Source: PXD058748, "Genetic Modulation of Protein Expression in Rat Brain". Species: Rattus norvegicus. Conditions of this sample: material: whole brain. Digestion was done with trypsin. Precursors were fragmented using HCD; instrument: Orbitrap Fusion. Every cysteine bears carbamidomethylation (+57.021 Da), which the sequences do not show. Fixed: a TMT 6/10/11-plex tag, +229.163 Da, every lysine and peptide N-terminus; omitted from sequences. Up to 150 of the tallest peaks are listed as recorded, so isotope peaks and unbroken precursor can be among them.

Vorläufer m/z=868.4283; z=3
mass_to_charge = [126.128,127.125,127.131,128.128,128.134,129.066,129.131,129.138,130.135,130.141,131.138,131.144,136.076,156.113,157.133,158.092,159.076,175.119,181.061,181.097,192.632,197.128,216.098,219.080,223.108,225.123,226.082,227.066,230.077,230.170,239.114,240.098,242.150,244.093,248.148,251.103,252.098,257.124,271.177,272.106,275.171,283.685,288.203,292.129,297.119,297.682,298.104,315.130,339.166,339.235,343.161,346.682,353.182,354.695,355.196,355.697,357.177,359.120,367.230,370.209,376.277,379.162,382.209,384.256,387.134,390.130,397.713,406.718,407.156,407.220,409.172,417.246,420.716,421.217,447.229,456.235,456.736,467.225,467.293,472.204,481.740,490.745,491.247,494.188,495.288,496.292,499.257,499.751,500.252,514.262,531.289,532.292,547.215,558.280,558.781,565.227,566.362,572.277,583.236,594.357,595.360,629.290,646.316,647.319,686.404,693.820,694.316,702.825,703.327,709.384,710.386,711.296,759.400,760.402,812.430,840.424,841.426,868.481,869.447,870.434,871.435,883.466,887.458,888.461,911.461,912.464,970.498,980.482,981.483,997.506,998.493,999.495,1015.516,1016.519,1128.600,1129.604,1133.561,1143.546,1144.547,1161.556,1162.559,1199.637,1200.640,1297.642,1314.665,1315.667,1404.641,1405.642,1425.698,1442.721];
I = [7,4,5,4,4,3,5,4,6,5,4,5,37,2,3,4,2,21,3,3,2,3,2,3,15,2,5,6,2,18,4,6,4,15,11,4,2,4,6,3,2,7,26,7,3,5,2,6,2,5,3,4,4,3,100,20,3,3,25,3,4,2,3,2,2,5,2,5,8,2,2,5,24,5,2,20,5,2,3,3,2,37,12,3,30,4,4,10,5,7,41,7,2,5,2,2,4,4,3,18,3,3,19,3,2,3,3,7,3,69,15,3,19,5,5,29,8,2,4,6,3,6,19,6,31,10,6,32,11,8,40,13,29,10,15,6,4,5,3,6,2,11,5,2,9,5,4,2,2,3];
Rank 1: HQVDMASYQDAIQQLDNELR
P(correct): 99%
Molecular formula: C107[13C]4H176N31[15N]O38S
Error: -0.7 ppm
Share of listed intensity explained: 90%
Backbone bonds with an ion: 19 of 19
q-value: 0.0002
Identified fragments:
y1: 175.12
y2: 288.20
y3: 417.25
y4: 531.29
y5: 646.32
y6: 759.40
y7: 887.46
y8: 1015.52
y9: 1128.60
y10: 1199.64
y11: 1314.67
y12: 1442.72
b1: 367.23
b2: 495.29
b2++: 248.15
b3: 594.36
b3++: 297.68
b4: 709.38
b4++: 355.20
b5: 840.42
b5++: 420.72
b6: 911.46
b6++: 456.24
b7: 998.49
b7++: 499.75
b8: 1161.56
b10: 1404.64
b10++: 702.83
y1-NH3: 158.09
y2-NH3: 271.18
y4-NH3: 514.26
y5-NH3: 629.29
y7-NH3: 870.43
y8-H2O: 997.51
y8-H2O++: 499.26
y11-NH3: 1297.64
y12-NH3: 1425.70
b4-NH3++: 346.68
b6-H2O++: 447.23
b7-H2O: 980.48
b7-H2O++: 490.75
b8-H2O: 1143.55
b8-H2O++: 572.28
b10-H2O++: 693.82
b10-NH3++: 694.32
a1: 339.24
a2: 467.29
a3: 566.36
a5: 812.43
a6: 883.47
a7: 970.50
a8: 1133.56
internal-AS: 159.08
internal-QD-CO: 216.10
internal-SY-CO: 223.11
internal-DN: 230.08
internal-IQ: 242.15
internal-QD: 244.09
internal-SY: 251.10
internal-QQ: 257.12
internal-YQ: 292.13
internal-QDA: 315.13
internal-QVD: 343.16
internal-QLD: 357.18
internal-DNE: 359.12
internal-IQQ: 370.21
internal-SYQ: 379.16
internal-YQD: 407.16
internal-LDNE: 472.20
internal-SYQD: 494.19
immonium Y: 136.08
intact tag: 230.17
reporter: 126.13
reporter: 127.13
reporter: 127.13
reporter: 128.13
reporter: 128.13
reporter: 129.13
reporter: 129.14
reporter: 130.14
reporter: 130.14
reporter: 131.14
reporter: 131.14
b4++ M+1: 355.70
b5++ M+1: 421.22
b6++ M+1: 456.74
b7-H2O++ M+1: 491.25
b2 M+1: 496.29
b7++ M+1: 500.25
y4 M+1: 532.29
b3 M+1: 595.36
y5 M+1: 647.32
b10++ M+1: 703.33
b4 M+1: 710.39
y6 M+1: 760.40
b5 M+1: 841.43
y7-NH3 M+1: 871.44
y7 M+1: 888.46
b6 M+1: 912.46
b7-H2O M+1: 981.48
b7 M+1: 999.50
y8 M+1: 1016.52
y9 M+1: 1129.60
b8-H2O M+1: 1144.55
b8 M+1: 1162.56
y10 M+1: 1200.64
y11 M+1: 1315.67
b10 M+1: 1405.64